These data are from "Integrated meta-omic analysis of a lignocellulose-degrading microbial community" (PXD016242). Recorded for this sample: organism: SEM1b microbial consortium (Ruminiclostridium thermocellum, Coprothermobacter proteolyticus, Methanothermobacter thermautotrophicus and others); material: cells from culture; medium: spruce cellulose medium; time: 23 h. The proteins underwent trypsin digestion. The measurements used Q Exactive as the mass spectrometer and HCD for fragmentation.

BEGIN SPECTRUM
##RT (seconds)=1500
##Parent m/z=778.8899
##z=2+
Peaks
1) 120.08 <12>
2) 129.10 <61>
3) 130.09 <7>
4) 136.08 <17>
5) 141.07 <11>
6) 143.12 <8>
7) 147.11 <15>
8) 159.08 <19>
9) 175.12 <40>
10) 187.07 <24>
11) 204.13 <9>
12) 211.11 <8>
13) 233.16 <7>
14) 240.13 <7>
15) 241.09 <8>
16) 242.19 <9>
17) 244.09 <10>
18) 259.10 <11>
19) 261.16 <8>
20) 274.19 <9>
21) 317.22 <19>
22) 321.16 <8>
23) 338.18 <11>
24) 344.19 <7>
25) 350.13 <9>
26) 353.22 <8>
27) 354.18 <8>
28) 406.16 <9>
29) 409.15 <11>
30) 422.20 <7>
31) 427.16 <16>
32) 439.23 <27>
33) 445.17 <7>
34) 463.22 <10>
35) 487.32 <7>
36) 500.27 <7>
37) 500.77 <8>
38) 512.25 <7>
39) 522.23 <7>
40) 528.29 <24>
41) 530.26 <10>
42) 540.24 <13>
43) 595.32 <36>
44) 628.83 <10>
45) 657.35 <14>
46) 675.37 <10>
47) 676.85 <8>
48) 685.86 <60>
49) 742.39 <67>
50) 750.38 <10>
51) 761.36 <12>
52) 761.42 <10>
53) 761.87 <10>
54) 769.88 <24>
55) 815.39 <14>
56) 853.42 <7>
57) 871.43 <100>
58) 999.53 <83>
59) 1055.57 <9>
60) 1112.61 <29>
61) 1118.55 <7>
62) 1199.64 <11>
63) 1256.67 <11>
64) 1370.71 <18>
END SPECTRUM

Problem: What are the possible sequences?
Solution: {"GEGGGSLKEFGVTYR": "99%"}

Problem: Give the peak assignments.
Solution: 120.08 = F immonium, 136.08 = Y immonium, 159.08 = a2, 175.12 = y1, 187.07 = b2, 242.19 = int. LK, 244.09 = b3, 259.10 = int. GGGS, 321.16 = y2-NH3, 338.18 = y2, 422.20 = y3-NH3, 427.16 = b6-H2O, 439.23 = y3, 445.17 = b6, 500.27 = y8 2+, 500.77 = y8 2+ 13C, 540.24 = b7-H2O, 595.32 = y5, 628.83 = y11 2+, 657.35 = y12 2+, 676.85 = y13-H2O 2+, 685.86 = y13 2+, 742.39 = y6, 750.38 = y14 2+, 769.88 = parent-H2O 2+, 815.39 = b9, 853.42 = y7-H2O, 871.43 = y7, 999.53 = y8, 1112.61 = y9, 1118.55 = b12, 1199.64 = y10, 1256.67 = y11, 1370.71 = y13

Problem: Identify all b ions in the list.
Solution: b2, b3, b6, b9 and b12.

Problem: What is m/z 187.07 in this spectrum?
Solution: Ion: b2. m/z: 187.07. Corresponds to the first 2 residues (GE), charge 1+.

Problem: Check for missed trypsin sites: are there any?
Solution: Missed after K8; count 1.

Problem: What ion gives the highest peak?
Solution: Ion y7 is the peak at m/z 871.43: the last 7 residues (EFGVTYR), charge 1+.